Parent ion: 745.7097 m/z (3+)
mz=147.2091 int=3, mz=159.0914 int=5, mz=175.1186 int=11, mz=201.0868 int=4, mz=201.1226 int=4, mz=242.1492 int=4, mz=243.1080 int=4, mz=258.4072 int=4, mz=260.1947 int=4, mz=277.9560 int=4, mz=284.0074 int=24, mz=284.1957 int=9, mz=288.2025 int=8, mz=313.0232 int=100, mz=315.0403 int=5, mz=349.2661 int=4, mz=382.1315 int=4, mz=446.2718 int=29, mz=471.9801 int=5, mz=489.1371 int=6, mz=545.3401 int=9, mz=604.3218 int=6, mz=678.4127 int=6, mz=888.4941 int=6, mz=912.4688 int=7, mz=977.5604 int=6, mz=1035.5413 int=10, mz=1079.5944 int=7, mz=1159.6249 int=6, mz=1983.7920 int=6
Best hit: VLAAGSSLEEGGEFDDLVSALR
Confidence in the match: 90%
PTMs: none
Precursor mass error: +0.3 ppm
Source protein: Disheveled-associated activator of morphogenesis 2 (DAAM2, Q86T65)
Species: Homo sapiens
Precursor neutral mass: 2234.107 Da
Fragment ions:
y1 175.12
b3 284.20
y2 288.20
y4 446.27
y5 545.34
y9 1035.54

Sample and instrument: The sample is from Homo sapiens. The protease used was trypsin. The instrument in this experiment was Q Exactive.